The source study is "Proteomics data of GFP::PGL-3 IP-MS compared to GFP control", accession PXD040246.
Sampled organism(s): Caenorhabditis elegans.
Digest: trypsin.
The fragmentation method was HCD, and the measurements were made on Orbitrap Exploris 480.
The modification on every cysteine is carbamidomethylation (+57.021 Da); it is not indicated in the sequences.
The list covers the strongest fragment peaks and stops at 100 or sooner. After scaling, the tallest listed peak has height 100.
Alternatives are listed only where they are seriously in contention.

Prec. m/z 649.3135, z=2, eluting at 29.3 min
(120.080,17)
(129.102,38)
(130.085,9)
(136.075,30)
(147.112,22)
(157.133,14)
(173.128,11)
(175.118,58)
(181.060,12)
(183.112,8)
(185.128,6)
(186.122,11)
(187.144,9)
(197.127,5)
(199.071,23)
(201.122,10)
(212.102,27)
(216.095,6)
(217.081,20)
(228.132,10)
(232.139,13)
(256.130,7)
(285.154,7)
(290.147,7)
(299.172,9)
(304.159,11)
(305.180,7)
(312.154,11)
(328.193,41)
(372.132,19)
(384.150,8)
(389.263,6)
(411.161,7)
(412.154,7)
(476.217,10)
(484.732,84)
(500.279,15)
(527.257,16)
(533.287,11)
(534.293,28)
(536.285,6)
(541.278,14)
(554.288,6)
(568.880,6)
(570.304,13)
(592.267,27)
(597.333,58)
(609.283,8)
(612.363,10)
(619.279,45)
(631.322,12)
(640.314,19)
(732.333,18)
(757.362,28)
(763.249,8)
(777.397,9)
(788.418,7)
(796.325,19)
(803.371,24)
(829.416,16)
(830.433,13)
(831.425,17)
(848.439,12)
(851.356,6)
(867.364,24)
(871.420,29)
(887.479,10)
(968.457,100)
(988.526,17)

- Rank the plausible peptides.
    ESLPNCPPLDR, 99%

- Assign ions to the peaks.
  175.118 is y1; 199.071 is b2-18; 217.081 is b2; 290.147 is y2; 299.172 is y5^2; 312.154 is b3-18; 372.132 is int PNC; 476.217 is y8-17^2; 484.732 is y8^2; 500.279 is y4; 541.278 is y9^2; 597.333 is y5; 640.314 is precursor-18^2; 757.362 is y6; 968.457 is y8

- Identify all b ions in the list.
  b2.

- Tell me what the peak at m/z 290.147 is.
  At m/z 290.147 the ion is y2, which denotes the last 2 residues (DR), charge 1+.